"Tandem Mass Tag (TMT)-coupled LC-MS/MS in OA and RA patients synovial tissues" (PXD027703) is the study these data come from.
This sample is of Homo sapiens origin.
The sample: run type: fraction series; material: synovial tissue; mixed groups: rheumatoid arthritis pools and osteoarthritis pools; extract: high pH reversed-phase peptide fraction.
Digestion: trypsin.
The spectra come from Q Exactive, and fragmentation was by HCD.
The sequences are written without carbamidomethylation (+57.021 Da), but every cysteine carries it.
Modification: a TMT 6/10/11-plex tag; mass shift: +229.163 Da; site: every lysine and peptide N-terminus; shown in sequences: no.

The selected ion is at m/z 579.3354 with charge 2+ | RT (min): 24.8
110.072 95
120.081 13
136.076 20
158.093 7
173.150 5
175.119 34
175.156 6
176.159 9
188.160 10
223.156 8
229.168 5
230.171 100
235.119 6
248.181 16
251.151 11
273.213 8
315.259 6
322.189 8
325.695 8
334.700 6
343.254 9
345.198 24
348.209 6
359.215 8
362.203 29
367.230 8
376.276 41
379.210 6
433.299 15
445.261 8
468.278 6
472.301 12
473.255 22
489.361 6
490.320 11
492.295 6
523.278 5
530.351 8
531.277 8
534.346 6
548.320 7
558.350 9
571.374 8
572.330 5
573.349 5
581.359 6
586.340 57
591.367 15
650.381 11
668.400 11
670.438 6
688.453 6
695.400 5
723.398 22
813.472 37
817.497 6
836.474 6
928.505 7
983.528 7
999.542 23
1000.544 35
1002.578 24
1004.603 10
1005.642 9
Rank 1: N(+0.98)GAIHIFR
Match confidence: 0.99
PTMs: deamidation on N1
Molecular formula: C50[13C]4H85N14[15N]O13
Intensity explained: 50%
Cleavages seen: 6 of 7
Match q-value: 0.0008
Protein match: Periostin (POSTN, Q15063)
Species: Homo sapiens
Neutral mass: 1156.656 Da
Stretches of unproven order: G2-A3
Peak identities:
tag ion: 230.17
imm. H: 110.07
b4: 586.34
y7: 813.47
y1: 175.12
b5++: 362.20
b1: 345.20
b5: 723.40
b3: 473.26
imm. F: 120.08
y2: 322.19
a3: 445.26
y1-NH3: 158.09
y5-NH3++: 334.70
int GAIH: 379.21
y4: 572.33
a5: 695.40